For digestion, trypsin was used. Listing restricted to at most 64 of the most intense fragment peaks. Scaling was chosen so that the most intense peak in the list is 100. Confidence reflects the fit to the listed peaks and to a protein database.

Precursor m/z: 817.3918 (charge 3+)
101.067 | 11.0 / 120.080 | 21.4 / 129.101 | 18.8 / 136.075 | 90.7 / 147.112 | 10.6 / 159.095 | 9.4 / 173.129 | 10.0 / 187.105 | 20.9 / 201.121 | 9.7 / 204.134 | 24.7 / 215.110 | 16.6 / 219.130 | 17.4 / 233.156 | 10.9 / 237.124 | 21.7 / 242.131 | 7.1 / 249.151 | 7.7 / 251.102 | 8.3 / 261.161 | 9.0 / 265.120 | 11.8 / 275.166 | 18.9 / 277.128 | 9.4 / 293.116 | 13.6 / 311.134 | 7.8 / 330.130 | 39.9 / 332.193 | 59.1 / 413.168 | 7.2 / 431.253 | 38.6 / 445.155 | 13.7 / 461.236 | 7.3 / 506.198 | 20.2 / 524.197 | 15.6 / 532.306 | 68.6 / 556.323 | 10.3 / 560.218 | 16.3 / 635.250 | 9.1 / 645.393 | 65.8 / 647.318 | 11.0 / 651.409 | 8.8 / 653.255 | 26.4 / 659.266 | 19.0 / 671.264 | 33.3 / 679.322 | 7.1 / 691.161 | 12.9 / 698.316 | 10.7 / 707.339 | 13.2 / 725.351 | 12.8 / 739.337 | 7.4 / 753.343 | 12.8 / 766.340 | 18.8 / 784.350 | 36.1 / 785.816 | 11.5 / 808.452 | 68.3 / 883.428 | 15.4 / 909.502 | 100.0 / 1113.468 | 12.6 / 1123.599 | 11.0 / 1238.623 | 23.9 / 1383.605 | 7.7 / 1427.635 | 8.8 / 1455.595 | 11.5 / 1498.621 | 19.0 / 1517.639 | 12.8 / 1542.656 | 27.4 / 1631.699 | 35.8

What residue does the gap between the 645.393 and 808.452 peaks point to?
Gap 163.059: tyrosine (Y), residue mass 163.063.

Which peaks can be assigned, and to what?
* 120.080 = imm. F
* 129.101 = y1-H2O
* 136.075 = imm. Y
* 147.112 = y1
* 173.129 = VT-CO internal
* 187.105 = y2-NH3
* 201.121 = VT internal
* 204.134 = y2
* 237.124 = TY-CO internal
* 251.102 = SY internal
* 261.161 = FI internal
* 265.120 = TY internal
* 330.130 = VDD internal
* 332.193 = y4
* 445.155 = DDVD internal
* 524.197 = b5
* 532.306 = y6
* 645.393 = y7
* 653.255 = b6-H2O
* 671.264 = b6
* 766.340 = b7-H2O
* 784.350 = b7
* 808.452 = y8
* 883.428 = b8
* 909.502 = y9
* 1113.468 = b10
* 1123.599 = y11
* 1238.623 = y12

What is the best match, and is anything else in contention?
SGSYEFIVDDVDDVTYLTVGAGK (99%)

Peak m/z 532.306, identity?
m/z 532.306 is assigned as y6, that is, the last 6 residues (TVGAGK), charge 1+.

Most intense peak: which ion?
The ion observed at m/z 909.502 is y9. It represents the last 9 residues (TYLTVGAGK), charge 1+.